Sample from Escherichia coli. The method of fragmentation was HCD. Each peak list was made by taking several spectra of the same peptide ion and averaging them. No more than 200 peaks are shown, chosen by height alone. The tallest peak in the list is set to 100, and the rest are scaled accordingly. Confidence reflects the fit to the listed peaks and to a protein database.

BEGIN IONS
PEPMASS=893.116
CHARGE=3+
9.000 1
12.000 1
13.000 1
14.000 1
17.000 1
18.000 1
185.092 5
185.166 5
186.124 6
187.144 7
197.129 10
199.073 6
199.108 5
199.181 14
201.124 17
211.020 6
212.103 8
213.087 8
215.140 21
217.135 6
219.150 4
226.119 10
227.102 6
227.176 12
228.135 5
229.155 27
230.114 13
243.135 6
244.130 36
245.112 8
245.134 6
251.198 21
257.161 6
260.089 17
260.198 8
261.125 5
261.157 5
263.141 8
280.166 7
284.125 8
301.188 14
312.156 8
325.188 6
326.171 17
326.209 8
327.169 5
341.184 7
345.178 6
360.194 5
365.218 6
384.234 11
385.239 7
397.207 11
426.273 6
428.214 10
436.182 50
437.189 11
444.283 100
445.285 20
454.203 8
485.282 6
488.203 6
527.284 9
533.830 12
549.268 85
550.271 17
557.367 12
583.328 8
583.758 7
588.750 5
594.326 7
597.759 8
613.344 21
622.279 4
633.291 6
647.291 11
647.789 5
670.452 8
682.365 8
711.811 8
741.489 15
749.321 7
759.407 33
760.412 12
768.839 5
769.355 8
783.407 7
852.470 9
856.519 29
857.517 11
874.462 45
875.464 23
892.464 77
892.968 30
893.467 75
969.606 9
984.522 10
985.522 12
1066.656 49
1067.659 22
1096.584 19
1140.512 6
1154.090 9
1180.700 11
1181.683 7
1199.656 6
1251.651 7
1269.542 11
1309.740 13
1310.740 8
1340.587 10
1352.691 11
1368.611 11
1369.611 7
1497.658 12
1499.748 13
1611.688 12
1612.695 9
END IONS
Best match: RINTQC(gsh)TFVENPLDALIPSLK [0.99]
Calculated monoisotopic mass: 2676.3251 Da
Share of listed intensity explained: 31%
Residues the ladder does not order: R1-N3, C6-F8, P18-S19, L20-K21
Interpreted peaks:
260.198,y2
325.188,internal NPL
326.171,internal PLD
327.169,internal PLD isotope
384.234,b3
385.239,b3 isotope
397.207,internal PLDA
426.273,y4-H2O
444.283,y4
445.285,y4 isotope
485.282,b4
533.830,y10++
557.367,y5
613.344,b5
670.452,y6
741.489,y7
749.321,b10++
856.519,y8
857.517,y8 isotope
969.606,y9
1066.656,y10
1067.659,y10 isotope
1180.700,y11
1269.542,b8
1309.740,y12
1310.740,y12 isotope
1368.611,b9
1369.611,b9 isotope
1497.658,b10
1611.688,b11
1612.695,b11 isotope